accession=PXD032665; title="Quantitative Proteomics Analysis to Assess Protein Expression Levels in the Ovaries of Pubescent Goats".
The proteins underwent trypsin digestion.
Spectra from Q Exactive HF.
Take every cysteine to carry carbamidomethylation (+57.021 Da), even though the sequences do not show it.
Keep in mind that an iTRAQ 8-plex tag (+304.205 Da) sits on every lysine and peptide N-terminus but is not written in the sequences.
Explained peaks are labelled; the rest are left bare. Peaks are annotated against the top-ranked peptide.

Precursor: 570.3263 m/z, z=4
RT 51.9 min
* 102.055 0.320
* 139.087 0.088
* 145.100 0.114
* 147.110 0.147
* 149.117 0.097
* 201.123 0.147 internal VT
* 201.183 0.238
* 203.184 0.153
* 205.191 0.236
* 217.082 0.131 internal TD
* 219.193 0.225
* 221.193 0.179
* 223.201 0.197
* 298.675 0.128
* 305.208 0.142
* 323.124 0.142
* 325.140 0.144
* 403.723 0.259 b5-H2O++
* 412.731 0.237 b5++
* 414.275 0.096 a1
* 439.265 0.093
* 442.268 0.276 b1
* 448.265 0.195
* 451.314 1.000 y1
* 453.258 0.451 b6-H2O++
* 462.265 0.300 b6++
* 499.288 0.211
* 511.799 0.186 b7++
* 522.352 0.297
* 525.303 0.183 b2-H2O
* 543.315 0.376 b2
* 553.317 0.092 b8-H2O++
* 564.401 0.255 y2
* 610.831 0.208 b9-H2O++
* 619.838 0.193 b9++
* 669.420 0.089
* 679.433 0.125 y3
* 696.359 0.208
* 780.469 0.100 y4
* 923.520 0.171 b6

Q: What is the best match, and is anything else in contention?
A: HTPPSVVTDLFTDIK - high

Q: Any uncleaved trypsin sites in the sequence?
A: Zero missed sites.